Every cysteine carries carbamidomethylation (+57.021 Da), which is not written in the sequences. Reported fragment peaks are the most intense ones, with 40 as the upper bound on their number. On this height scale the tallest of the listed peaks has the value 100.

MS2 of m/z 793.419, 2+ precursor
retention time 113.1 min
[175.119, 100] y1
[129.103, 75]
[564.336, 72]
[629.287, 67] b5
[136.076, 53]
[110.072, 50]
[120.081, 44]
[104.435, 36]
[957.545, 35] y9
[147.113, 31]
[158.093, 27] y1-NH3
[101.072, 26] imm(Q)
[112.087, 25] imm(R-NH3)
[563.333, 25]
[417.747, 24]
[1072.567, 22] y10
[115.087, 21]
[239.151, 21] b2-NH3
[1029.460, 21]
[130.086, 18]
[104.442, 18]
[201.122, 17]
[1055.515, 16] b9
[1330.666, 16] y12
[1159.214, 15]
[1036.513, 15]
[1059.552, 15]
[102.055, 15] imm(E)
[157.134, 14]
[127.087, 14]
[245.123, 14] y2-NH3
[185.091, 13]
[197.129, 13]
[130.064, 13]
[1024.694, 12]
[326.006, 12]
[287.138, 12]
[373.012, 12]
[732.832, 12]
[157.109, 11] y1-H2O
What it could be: {"VREEDLANQLGVSR": "90%"}
Calculated monoisotopic mass: 1584.8220 Da; Intensity explained: 37%; From protein: FCD domain protein (L490_1296, A0ABR4R8X2); Residues: 34-47; Measured neutral mass: 1584.823 Da

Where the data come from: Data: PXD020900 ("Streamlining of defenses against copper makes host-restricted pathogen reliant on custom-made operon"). The origin of the sample is Bordetella bronchiseptica. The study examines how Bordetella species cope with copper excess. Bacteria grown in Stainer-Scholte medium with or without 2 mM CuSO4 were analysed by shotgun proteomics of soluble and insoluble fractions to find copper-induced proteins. Sample conditions: material: cells; medium: Stainer-Scholte medium. For digestion, trypsin was used. Data were collected on Q Exactive.